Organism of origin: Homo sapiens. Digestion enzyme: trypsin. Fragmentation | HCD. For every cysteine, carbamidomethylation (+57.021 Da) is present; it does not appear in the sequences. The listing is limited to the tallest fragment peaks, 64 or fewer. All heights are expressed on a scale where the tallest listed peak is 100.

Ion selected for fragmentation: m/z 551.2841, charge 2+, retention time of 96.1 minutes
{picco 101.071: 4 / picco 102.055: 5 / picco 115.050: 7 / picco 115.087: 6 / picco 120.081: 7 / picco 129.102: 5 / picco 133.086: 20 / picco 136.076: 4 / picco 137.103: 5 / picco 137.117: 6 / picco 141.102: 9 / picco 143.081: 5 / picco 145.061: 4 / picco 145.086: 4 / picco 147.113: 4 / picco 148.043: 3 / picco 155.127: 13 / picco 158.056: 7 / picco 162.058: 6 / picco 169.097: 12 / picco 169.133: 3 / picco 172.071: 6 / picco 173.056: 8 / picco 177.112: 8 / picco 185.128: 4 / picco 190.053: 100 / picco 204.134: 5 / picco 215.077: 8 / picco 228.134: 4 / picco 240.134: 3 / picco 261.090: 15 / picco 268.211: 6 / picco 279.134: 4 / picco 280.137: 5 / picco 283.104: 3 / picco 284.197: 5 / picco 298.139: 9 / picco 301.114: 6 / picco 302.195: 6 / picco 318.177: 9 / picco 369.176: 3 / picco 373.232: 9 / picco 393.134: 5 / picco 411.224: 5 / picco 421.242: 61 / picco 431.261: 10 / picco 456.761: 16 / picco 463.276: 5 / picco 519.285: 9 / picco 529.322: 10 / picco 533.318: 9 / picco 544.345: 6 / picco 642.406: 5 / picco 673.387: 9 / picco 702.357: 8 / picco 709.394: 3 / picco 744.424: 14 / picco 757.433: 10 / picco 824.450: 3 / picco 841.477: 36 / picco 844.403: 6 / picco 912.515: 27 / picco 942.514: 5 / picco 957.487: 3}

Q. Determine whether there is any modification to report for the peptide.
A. Yes, specifically acetylation on the N-terminus and oxidation on M1.

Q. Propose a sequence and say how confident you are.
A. (ac)-M(ox)APAEILNGK
Confidence in the match: firm, 99%
Close rivals: none found

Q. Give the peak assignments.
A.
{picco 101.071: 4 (unknown) / picco 102.055: 5 (immonium E) / picco 115.050: 7 (unknown) / picco 115.087: 6 (unknown) / picco 120.081: 7 (unknown) / picco 129.102: 5 (y1-H2O) / picco 133.086: 20 (unknown) / picco 136.076: 4 (unknown) / picco 137.103: 5 (unknown) / picco 137.117: 6 (unknown) / picco 141.102: 9 (internal-AP-CO) / picco 143.081: 5 (unknown) / picco 145.061: 4 (unknown) / picco 145.086: 4 (unknown) / picco 147.113: 4 (y1) / picco 148.043: 3 (unknown) / picco 155.127: 13 (unknown) / picco 158.056: 7 (unknown) / picco 162.058: 6 (a1) / picco 169.097: 12 (internal-AP) / picco 169.133: 3 (unknown) / picco 172.071: 6 (internal-NG) / picco 173.056: 8 (unknown) / picco 177.112: 8 (unknown) / picco 185.128: 4 (unknown) / picco 190.053: 100 (b1) / picco 204.134: 5 (y2) / picco 215.077: 8 (unknown) / picco 228.134: 4 (internal-LN) / picco 240.134: 3 (internal-APA) / picco 261.090: 15 (b2) / picco 268.211: 6 (unknown) / picco 279.134: 4 (unknown) / picco 280.137: 5 (unknown) / picco 283.104: 3 (unknown) / picco 284.197: 5 (unknown) / picco 298.139: 9 (internal-PAE) / picco 301.114: 6 (unknown) / picco 302.195: 6 (unknown) / picco 318.177: 9 (y3) / picco 369.176: 3 (internal-APAE) / picco 373.232: 9 (unknown) / picco 393.134: 5 (unknown) / picco 411.224: 5 (internal-PAEI) / picco 421.242: 61 (y8²⁺) / picco 431.261: 10 (y4) / picco 456.761: 16 (y9²⁺) / picco 463.276: 5 (unknown) / picco 519.285: 9 (prec-CH4SO²⁺) / picco 529.322: 10 (unknown) / picco 533.318: 9 (unknown) / picco 544.345: 6 (y5) / picco 642.406: 5 (unknown) / picco 673.387: 9 (y6) / picco 702.357: 8 (unknown) / picco 709.394: 3 (unknown) / picco 744.424: 14 (y7) / picco 757.433: 10 (unknown) / picco 824.450: 3 (y8-NH3) / picco 841.477: 36 (y8) / picco 844.403: 6 (unknown) / picco 912.515: 27 (y9) / picco 942.514: 5 (unknown) / picco 957.487: 3 (unknown)}

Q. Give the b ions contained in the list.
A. b1 and b2.